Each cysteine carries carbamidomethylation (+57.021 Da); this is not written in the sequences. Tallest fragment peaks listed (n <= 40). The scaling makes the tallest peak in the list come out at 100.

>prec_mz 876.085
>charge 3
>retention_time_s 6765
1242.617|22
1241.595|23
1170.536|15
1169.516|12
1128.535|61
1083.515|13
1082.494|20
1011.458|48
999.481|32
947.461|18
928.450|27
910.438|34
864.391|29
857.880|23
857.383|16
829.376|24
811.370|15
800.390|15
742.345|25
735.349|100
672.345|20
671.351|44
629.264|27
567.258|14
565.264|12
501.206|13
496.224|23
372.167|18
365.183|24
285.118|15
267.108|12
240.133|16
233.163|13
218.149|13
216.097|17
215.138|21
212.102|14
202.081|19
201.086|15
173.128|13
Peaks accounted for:
* 201.086 = int AE
* 202.081 = int NS
* 215.138 = int IT
* 216.097 = int TN
* 218.149 = y2
* 267.108 = int HE
* 372.167 = b3
* 501.206 = b4
* 567.258 = y5
* 629.264 = b5
* 735.349 = y7
* 742.345 = b6
* 811.370 = b7-18
* 829.376 = b7
* 864.391 = y8
* 910.438 = b8-18
* 928.450 = b8
* 999.481 = b9
* 1011.458 = y9
* 1082.494 = y10
* 1128.535 = b10
* 1169.516 = y11
* 1241.595 = b11
Top candidate: AYHEQLSVAEITNSAFEPASMMAK at M+1 (very likely, 85%); AYHEQLSVAEITNASFEPASMMAK at M+1 (long shot, 5%)
More than one peptide fits the precursor and some of the fragments.
Modified residues: none | Molecular formula: C114H177N29O38S2 | Calculated mass: 2624.2251 Da | Bonds covered: 16 of 23 | Observed mass: 2625.233 Da (M+1 peak) | Stretches of unproven order: A1-H3, T12-N13, P18-A19, S20-M22, A23-K24

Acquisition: Peptides were produced with trypsin as the protease. The data come from Q Exactive.